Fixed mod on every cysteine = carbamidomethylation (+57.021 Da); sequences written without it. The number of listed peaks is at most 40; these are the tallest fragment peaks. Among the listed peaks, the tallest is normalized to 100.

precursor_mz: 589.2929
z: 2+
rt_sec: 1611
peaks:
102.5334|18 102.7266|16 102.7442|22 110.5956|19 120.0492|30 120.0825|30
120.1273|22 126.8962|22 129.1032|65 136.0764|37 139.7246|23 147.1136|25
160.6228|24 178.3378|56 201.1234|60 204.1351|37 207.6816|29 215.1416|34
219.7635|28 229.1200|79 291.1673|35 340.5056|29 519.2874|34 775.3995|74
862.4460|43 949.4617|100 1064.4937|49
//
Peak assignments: 949.4617 -> y10, 229.1200 -> b2, 775.3995 -> y8, 129.1032 -> y1-H2O, 201.1234 -> a2, 1064.4937 -> y11, 204.1351 -> y2, 291.1673 -> y3, 519.2874 -> y5, 147.1136 -> y1
Matches: {"IDSSGAQDISGK": 0.99}
Mods: none | Theoretical neutral mass: 1176.5622 Da | Precursor mass error: +7.6 ppm | Observed mass: 1176.571 Da | Termini: one end was not made by the enzyme

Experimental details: Digestion enzyme: trypsin. Tandem mass spectra were obtained on Orbitrap Fusion Lumos by means of HCD fragmentation.